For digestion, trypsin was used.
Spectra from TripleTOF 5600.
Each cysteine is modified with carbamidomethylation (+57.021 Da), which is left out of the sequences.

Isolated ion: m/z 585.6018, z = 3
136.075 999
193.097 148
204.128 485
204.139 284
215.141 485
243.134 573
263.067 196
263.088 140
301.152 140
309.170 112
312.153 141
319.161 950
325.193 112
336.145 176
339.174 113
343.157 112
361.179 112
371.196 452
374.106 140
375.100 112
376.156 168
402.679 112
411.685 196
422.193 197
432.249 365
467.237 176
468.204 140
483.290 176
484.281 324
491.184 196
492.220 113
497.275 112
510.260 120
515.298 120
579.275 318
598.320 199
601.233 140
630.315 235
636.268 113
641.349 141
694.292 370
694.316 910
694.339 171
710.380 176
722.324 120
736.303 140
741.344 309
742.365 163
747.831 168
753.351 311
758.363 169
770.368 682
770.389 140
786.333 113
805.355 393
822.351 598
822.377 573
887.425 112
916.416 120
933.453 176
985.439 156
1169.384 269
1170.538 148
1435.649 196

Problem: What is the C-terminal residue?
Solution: K, that is, lysine.

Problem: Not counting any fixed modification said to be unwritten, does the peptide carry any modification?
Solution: Modified: yes (oxidation on M11 and deamidation on N13).

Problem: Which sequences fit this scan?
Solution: LEQINDGYQDM(ox)LN(deam)GK 98%

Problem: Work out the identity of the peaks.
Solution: {"imm Y": 136.075, "y2": 204.139, "a2": 215.141, "b2": 243.134, "y3-H2O": 301.152, "y3": 319.161, "b3": 371.196, "int DM(ox)L": 376.156, "y7-H2O 2+": 402.679, "y7 2+": 411.685, "y4": 432.249, "b4": 484.281, "int DM(ox)LN(deam)": 491.184, "y5": 579.275, "b5": 598.320, "y6-CH4SO": 630.315, "y11 2+": 636.268, "y6": 694.316, "y13-H2O 2+": 747.831, "b7-NH3": 753.351, "b7": 770.368, "y7-NH3": 805.355, "y7": 822.377, "b8-NH3": 916.416, "b8": 933.453, "y8": 985.439}

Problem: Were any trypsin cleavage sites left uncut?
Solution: Zero missed sites.